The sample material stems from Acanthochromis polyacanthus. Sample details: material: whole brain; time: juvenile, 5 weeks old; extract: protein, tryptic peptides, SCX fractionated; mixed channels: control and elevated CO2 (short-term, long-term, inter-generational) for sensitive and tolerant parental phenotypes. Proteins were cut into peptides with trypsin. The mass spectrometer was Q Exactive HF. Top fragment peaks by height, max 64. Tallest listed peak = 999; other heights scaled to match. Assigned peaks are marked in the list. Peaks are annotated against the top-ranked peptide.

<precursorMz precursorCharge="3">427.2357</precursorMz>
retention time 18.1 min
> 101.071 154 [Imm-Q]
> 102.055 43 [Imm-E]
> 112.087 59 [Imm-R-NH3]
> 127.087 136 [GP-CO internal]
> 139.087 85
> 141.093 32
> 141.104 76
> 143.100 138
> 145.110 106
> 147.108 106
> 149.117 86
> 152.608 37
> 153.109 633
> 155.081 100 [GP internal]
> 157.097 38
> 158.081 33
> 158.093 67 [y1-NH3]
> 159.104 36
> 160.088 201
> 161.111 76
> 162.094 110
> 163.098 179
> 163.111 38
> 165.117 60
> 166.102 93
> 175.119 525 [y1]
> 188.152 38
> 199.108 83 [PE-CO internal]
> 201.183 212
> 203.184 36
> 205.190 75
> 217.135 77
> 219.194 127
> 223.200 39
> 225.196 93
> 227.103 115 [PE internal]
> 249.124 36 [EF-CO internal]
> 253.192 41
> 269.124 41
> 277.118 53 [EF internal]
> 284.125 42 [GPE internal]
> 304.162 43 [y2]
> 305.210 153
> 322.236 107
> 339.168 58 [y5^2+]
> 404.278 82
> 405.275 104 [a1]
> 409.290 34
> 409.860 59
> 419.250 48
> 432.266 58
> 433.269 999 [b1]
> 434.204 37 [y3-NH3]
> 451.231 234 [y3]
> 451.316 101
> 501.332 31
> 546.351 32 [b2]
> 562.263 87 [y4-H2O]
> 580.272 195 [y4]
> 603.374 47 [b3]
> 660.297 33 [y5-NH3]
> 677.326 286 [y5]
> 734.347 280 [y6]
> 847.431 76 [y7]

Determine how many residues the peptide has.
The peptide has 8 residues.

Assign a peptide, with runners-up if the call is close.
[+304.2054]-QIGPEFER
Est. probability: 99%

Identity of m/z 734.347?
The peak at m/z 734.347 is assigned to y6, which represents the last 6 residues (GPEFER), charge 1+.

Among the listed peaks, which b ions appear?
b1, b2 and b3.

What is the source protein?
Thioredoxin (A0A3Q1GDG8), residues 37 to 44.